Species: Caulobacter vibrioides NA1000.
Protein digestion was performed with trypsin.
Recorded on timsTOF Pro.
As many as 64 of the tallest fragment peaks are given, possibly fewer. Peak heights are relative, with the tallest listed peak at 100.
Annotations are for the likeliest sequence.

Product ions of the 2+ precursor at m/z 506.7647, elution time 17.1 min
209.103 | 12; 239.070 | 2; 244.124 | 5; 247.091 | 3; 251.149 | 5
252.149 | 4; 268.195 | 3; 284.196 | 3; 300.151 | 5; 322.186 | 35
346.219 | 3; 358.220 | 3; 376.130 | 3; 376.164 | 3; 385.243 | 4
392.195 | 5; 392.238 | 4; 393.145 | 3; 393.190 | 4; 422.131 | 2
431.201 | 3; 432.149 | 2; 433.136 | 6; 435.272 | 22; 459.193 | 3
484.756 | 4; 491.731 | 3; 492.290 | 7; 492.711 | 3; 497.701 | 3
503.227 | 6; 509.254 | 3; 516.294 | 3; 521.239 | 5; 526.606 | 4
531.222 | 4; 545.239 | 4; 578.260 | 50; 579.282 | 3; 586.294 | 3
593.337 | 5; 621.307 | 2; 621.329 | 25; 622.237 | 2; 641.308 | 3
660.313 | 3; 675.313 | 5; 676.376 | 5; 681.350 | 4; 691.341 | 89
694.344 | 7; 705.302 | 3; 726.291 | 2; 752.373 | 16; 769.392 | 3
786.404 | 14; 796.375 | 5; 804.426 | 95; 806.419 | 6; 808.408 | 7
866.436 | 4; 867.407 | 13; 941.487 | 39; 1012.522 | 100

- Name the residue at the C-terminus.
  Lysine (K).

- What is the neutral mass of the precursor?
  Mass (neutral) 1011.515 Da, computed as (m/z − 1.00728) × 2.

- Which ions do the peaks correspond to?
  209.10 (b2), 251.15 (int(HI)), 284.20 (int(ILG)), 322.19 (b3), 392.20 (y3), 435.27 (b4), 492.29 (b5), 503.23 (y4-H2O), 521.24 (y4), 578.26 (y5), 593.34 (a6), 621.33 (b6), 691.34 (y6), 752.37 (b7), 804.43 (y7), 941.49 (y8), 1012.52 (prec)

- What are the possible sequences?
  #1 AHILGEMNK: high, 99%